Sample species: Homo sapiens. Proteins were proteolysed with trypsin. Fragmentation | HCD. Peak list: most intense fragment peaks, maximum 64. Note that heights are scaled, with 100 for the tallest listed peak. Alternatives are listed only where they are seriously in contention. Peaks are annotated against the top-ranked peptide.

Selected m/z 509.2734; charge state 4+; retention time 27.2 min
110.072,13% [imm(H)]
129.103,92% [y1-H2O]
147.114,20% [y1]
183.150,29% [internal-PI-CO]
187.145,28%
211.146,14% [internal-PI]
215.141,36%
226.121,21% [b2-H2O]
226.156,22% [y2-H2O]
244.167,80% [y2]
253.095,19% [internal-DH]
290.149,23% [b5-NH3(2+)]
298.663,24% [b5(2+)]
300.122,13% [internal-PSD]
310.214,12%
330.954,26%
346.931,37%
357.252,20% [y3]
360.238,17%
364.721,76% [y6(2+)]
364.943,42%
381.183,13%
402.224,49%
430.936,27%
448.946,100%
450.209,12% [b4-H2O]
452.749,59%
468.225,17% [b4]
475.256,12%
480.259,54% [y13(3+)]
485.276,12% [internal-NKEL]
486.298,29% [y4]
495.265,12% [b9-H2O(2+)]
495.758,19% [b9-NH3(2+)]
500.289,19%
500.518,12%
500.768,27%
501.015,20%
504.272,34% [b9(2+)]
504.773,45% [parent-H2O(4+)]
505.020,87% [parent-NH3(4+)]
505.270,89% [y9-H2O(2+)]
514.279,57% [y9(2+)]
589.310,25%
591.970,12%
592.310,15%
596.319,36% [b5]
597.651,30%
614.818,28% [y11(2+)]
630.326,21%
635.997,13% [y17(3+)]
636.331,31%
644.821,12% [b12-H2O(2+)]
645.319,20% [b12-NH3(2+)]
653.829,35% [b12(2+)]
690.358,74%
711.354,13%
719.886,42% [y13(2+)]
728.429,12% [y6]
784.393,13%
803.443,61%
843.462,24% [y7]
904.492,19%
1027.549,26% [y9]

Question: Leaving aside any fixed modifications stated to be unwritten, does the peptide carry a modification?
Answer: No modification to report.

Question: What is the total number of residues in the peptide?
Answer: Its length is 18 residues.

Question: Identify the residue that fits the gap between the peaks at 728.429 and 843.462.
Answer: The gap is 115.033, which matches aspartate (D), residue mass 115.027.

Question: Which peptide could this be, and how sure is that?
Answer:
- KDHSKPISNPSDNKELPK: 99%

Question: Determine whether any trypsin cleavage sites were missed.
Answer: 2, namely after K1 and K14.

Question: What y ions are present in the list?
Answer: y1, y2, y3, y4, y6, y7, y9, y11, y13 and y17.

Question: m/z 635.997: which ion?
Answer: m/z 635.997, ion y17(3+), the last 17 residues (DHSKPISNPSDNKELPK), charge 3+.

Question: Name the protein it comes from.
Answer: Trans-Golgi network integral membrane protein 2 (TGOLN2, O43493), residues 260 to 277.